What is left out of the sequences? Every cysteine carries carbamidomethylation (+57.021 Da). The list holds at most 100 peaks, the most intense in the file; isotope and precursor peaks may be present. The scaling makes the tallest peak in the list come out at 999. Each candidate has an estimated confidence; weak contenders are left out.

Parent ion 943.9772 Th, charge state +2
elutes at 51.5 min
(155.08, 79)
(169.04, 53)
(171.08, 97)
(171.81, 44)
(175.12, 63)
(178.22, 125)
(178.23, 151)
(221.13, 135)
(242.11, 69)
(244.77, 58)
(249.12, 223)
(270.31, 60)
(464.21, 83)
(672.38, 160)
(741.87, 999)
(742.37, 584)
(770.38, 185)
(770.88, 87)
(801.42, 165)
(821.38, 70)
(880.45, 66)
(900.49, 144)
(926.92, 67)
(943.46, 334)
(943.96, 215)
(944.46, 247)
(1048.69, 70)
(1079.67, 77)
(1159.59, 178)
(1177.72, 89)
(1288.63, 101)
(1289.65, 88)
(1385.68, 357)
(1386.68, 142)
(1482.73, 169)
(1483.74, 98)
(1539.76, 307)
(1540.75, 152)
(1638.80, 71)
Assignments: 155.08 [internal GP]; 175.12 [y1]; 221.13 [a2]; 249.12 [b2]; 672.38 [y7]; 741.87 [y14^2]; 742.37 [y14^2 iso1]; 770.38 [y15^2]; 770.88 [y15^2 iso1]; 801.42 [y8]; 900.49 [y9]; 1159.59 [y11]; 1288.63 [y12]; 1385.68 [y13]; 1386.68 [y13 iso1]; 1482.73 [y14]; 1483.74 [y14 iso1]; 1539.76 [y15]; 1540.75 [y15 iso1]
Peptide call: TFVGPPECVVEGALNAAR
Posterior probability: 0.99
Mods: only the fixed ones
Chemical formula: C82H131N23O26S
Theoretical neutral mass: 1885.9356 Da
Error: +2.2 ppm
Intensity explained: 67%
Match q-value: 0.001
Protein: Formimidoyltransferase-cyclodeaminase (FTCD, O95954)
Residues: 50-67
Taxon: Homo sapiens
Observed mass: 1885.940 Da

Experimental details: Sampled organism(s): Homo sapiens. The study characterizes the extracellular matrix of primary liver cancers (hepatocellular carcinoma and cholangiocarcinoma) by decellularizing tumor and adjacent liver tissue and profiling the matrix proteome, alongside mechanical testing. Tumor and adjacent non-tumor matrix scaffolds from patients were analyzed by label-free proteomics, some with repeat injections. Peptides were produced with trypsin as the protease. Instrument = Orbitrap Fusion Lumos; fragmentation = HCD.